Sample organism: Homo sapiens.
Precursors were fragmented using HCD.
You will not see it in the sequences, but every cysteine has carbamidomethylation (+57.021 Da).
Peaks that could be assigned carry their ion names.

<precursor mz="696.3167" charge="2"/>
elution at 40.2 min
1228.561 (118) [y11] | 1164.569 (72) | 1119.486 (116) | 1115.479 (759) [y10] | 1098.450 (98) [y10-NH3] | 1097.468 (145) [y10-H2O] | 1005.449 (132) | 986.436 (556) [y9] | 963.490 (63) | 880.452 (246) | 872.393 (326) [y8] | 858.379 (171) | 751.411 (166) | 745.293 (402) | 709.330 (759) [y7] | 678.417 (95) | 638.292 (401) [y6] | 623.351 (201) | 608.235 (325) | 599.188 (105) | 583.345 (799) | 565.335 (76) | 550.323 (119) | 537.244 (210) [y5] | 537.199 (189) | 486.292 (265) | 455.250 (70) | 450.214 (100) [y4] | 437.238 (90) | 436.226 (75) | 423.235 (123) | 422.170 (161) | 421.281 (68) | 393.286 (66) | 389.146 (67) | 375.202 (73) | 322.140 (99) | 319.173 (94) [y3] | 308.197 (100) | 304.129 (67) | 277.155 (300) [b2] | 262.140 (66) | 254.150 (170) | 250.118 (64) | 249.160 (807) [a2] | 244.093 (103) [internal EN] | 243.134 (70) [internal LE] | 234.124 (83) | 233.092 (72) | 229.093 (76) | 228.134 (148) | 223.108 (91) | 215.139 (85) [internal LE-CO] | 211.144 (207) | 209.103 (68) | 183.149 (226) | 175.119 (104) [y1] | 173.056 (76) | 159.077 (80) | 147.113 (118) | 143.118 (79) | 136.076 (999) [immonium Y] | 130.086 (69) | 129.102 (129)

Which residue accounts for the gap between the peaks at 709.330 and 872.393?
They sit 163.063 apart, and that matches tyrosine (Y) (residue mass 163.063).

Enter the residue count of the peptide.
Peptide length = 12 residues.

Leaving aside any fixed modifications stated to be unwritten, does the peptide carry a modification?
The answer is no.

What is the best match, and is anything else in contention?
YLENYATSMGSR 99%